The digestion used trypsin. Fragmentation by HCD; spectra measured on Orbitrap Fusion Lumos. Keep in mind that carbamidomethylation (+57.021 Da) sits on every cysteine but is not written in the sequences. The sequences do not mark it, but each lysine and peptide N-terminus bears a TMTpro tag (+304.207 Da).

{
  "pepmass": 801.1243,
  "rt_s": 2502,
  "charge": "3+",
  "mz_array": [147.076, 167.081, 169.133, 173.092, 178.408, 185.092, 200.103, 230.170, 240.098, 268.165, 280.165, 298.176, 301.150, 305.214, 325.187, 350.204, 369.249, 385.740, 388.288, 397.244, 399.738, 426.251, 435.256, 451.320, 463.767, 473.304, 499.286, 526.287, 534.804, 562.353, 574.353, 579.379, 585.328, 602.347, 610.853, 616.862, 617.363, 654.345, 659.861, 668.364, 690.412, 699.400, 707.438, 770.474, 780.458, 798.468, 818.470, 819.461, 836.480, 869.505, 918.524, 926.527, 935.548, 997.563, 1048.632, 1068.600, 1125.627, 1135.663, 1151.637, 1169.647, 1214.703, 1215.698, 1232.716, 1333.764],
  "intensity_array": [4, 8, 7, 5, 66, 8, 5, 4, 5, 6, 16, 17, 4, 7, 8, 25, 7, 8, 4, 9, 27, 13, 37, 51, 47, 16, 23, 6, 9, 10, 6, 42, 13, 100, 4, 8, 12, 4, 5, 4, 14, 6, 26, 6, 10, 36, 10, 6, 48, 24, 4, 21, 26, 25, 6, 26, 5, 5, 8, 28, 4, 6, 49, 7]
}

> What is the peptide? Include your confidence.
#1 PAEPVAGAATPSLVEQQK | 99%

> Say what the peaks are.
{"internal-PS-H2O": 167.081, "internal-AT": 173.092, "internal-PS": 185.092, "internal-AGA": 200.103, "internal-PVA": 268.165, "internal-PSL-H2O": 280.165, "internal-PSL": 298.176, "internal-GAAT": 301.150, "tag ion": 305.214, "internal-PVAG": 325.187, "internal-PSLV": 397.244, "y1": 451.320, "b2": 473.304, "internal-PSLVE": 526.287, "y2-NH3": 562.353, "a3": 574.353, "y2": 579.379, "b3": 602.347, "y8^2": 616.862, "internal-PSLVEQ": 654.345, "y3-NH3": 690.412, "b4": 699.400, "y3": 707.438, "a5": 770.474, "b5-H2O": 780.458, "b5": 798.468, "y4-H2O": 818.470, "y4": 836.480, "b6": 869.505, "y5-NH3": 918.524, "b7": 926.527, "y5": 935.548, "b8": 997.563, "y6": 1048.632, "b9": 1068.600, "y7": 1135.663, "b10-H2O": 1151.637, "b10": 1169.647, "y8-H2O": 1214.703, "y8-NH3": 1215.698, "y8": 1232.716, "y9": 1333.764}

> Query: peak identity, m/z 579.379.
You are looking at y2 at m/z 579.379, which corresponds to the last 2 residues (QK), charge 1+.

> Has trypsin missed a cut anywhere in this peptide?
None were missed.

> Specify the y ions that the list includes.
y1, y2, y3, y4, y5, y6, y7, y8 and y9.

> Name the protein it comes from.
Death-inducer obliterator 1 (DIDO1, Q9BTC0), residues 1460 to 1477.